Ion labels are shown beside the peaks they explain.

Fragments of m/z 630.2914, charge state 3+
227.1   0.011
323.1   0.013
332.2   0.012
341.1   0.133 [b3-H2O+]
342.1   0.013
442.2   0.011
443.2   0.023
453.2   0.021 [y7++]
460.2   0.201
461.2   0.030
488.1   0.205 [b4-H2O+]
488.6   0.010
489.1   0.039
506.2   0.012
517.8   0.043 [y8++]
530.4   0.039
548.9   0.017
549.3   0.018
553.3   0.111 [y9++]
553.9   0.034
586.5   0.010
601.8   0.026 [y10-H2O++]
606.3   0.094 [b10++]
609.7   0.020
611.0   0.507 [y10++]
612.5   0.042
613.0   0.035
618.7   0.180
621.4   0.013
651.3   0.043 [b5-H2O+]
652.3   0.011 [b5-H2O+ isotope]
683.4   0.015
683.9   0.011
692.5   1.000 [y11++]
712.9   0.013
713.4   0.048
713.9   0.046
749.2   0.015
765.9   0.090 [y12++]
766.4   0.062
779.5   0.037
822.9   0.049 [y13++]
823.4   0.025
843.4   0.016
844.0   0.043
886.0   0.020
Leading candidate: EDNFYDAEQVRDFLK (prob. 99%)
Modified residues: none
Formula: C84H121N21O29
Calculated monoisotopic mass: 1887.8639 Da
Share of listed intensity explained: 67%
Bonds covered: 8 of 14
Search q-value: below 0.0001
Protein: Clathrin heavy chain (AB1Y20_005212, A0AB34J4Q6)
Location: 151-165
Precursor neutral mass: 1887.852 Da
Residues whose order the peaks leave open: E1-D2, Q9-V10, R11-K15

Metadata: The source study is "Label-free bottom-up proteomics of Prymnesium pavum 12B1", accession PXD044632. The sample was sourced from Prymnesium parvum. Sample details: strain: 12B1; material: lyophilized cell pellet; extract: tryptic peptides (urea/SDS lysate). Digest: trypsin. The spectra come from Orbitrap Fusion, and fragmentation was by CID. MS2 resolution: low (0.5 m/z tolerance).